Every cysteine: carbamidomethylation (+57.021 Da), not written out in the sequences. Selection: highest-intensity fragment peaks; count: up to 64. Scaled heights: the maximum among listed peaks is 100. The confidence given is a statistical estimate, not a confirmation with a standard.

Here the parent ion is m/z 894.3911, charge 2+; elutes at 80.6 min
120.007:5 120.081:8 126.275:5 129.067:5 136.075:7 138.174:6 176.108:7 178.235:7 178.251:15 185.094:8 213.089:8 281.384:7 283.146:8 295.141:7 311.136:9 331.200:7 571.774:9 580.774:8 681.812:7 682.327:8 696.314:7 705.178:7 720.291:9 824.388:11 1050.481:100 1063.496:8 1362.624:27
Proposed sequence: FYDPSQPEQSYDSPK (90%)
PTMs: none | Calculated mass: 1786.7686 Da | Share of listed intensity explained: 70% | Cleavages seen: 6 of 14 | Protein: Uncharacterized protein C48B4.10 (C48B4.10, P34364) | Residues: 4-18 | Organism: Caenorhabditis elegans | Observed mass: 1786.768 Da | Order not shown by the fragments: F1-Y2, P4-Q6, P7-E8, S10-D12, S13-K15
Fragment matches:
120.007 5 unassigned
120.081 8 Imm-F
126.275 5 unassigned
129.067 5 unassigned
136.075 7 Imm-Y
138.174 6 unassigned
176.108 7 unassigned
178.235 7 unassigned
178.251 15 unassigned
185.094 8 internal PS
213.089 8 internal DP
281.384 7 unassigned
283.146 8 a2
295.141 7 unassigned
311.136 9 b2
331.200 7 y3
571.774 9 unassigned
580.774 8 y10-H2O++
681.812 7 y12++
682.327 8 unassigned
696.314 7 y6
705.178 7 unassigned
720.291 9 b6-H2O
824.388 11 y7
1050.481 100 y9
1063.496 8 unassigned
1362.624 27 y12

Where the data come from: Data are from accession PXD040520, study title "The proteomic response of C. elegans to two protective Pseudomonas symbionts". The origin of the sample is Caenorhabditis elegans. Conditions of this sample: material: whole body; genotype: wild type; treatment: Pseudomonas lurida MYb11; time: 12 h post L4 (young adult); medium: peptone-free medium plates. Proteolysis: trypsin. MS/MS on Orbitrap Fusion Lumos, fragmentation by HCD.